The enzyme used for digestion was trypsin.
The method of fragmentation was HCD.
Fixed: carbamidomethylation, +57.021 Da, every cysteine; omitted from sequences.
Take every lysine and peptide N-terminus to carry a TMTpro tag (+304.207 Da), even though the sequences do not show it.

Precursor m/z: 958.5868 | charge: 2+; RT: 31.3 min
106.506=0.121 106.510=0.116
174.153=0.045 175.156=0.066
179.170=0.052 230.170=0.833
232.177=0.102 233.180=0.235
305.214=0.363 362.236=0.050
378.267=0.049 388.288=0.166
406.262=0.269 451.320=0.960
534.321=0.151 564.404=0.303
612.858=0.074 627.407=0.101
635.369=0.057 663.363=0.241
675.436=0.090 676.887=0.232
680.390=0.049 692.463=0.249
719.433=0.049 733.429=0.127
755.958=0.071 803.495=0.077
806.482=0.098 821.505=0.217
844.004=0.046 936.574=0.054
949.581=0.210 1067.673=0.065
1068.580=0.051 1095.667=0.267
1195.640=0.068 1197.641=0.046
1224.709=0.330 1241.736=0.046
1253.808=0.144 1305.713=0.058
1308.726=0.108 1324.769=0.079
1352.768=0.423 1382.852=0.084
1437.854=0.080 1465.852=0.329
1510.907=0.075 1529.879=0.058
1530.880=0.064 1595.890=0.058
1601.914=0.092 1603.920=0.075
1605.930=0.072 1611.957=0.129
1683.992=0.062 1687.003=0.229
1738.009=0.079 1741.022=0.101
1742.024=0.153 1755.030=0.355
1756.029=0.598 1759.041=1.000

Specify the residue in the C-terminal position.
Residue: lysine (K).

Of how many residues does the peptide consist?
Peptide length = 8 residues.

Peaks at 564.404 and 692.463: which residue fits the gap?
A gap of 128.059 fits glutamine (Q), residue mass 128.059.

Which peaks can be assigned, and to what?
451.320: y1 +K
564.404: y2 +I
692.463: y3 +Q
821.505: y4 +E
1253.808: y5 +K
627.407: y5 2+
1382.852: y6 +E
1510.907: y7 +Q
755.958: y7 2+
406.262: b1 +T
534.321: b2 +Q
663.363: b3 +E
1095.667: b4 +K
1224.709: b5 +E
612.858: b5 2+
1352.768: b6 +Q
676.887: b6 2+
1465.852: b7 +I
733.429: b7 2+
675.436: y3-NH3
803.495: y4-H2O
378.267: a1
635.369: a3
1067.673: a4
1324.769: a6
1437.854: a7
949.581: precursor-H2O 2+
305.214: tag ion

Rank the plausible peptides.
TQEKEQIK (99%)

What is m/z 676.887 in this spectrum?
The peak at m/z 676.887 is the ion b6 2+, which here means the first 6 residues (TQEKEQ), charge 2+.